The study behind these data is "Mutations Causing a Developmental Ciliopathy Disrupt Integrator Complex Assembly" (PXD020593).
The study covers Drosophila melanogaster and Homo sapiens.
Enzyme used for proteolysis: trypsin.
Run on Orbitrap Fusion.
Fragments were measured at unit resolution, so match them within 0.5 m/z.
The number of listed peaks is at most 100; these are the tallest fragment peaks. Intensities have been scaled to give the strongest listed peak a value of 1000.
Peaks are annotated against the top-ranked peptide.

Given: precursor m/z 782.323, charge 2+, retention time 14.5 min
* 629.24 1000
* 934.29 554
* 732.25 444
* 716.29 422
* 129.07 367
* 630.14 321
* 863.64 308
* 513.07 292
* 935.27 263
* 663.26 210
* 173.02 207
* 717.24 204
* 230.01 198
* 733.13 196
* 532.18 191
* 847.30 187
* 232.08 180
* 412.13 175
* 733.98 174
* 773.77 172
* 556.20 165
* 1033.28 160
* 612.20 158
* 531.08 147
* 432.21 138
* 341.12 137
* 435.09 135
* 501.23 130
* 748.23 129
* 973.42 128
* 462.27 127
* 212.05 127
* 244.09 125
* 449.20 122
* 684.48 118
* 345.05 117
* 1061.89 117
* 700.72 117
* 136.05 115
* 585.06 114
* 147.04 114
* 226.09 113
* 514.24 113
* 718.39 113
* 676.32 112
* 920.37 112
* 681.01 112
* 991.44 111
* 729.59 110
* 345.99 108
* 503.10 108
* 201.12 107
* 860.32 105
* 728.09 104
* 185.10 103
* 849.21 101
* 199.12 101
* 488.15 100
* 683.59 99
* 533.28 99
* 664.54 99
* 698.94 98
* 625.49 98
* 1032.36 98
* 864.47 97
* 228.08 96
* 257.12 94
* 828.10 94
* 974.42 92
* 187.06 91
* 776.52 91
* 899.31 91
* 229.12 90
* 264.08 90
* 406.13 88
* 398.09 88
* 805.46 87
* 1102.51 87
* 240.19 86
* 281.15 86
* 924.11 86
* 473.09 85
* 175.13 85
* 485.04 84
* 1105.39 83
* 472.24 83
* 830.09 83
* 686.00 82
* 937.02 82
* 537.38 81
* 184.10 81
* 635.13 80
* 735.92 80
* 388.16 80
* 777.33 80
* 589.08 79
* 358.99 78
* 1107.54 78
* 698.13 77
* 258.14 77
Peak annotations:
147.04  y1
435.09  y3
532.18  y4
629.24  y5
716.29  y6
847.30  y7
934.29  y8
187.06  b2
244.09  b3
358.99  b4
531.08  b6
1032.36  b11
129.07  y1-18
257.12  y2-18
698.13  y6-18
226.09  b3-18
341.12  b4-18
398.09  b5-18
513.07  b6-18
503.10  a6
612.20  b7-18 or y5-17
514.24  b6-18 isotope
Match: EGGDGDVSMSPPC[Carbamidomethyl]QK - confident
Molecular formula: C61H98N18O26S2; Matched intensity: 33%; Taxon: Drosophila melanogaster